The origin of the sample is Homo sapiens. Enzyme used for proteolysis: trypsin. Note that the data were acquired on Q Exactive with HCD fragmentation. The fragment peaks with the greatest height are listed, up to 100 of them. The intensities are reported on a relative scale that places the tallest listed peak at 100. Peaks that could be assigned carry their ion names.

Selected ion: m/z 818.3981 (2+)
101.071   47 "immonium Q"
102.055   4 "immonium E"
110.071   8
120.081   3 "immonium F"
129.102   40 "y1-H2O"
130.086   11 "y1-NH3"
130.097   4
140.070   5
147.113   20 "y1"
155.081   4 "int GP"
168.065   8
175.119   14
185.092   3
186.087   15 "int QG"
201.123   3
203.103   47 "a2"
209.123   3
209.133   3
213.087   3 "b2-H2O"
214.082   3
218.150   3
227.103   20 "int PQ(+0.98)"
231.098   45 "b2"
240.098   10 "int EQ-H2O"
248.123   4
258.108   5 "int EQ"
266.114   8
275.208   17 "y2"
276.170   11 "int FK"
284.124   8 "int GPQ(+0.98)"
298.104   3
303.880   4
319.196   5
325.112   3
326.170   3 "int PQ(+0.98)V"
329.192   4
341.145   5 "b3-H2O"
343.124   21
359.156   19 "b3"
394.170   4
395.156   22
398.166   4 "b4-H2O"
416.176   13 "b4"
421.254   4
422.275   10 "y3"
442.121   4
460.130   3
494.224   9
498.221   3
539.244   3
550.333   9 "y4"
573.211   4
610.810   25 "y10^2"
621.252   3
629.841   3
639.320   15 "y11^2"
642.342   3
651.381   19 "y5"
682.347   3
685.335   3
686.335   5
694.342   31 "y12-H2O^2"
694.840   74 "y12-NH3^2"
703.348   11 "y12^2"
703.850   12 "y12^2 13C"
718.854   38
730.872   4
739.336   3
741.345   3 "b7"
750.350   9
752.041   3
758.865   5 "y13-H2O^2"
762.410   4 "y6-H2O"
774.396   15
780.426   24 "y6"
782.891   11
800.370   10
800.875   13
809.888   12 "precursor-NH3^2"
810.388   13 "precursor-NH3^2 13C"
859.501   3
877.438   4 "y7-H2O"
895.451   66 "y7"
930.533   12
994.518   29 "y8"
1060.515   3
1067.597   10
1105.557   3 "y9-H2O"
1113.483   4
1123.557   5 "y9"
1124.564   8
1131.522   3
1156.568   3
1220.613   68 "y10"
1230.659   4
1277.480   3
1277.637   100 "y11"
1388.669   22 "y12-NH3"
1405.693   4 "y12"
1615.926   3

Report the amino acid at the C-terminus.
That is lysine (K).

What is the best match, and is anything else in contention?
TEQGPQ(+0.98)VDETQFKK
Certainty: 99%

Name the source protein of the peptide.
Aldehyde dehydrogenase, mitochondrial (ALDH2, P05091), residues 356 to 369.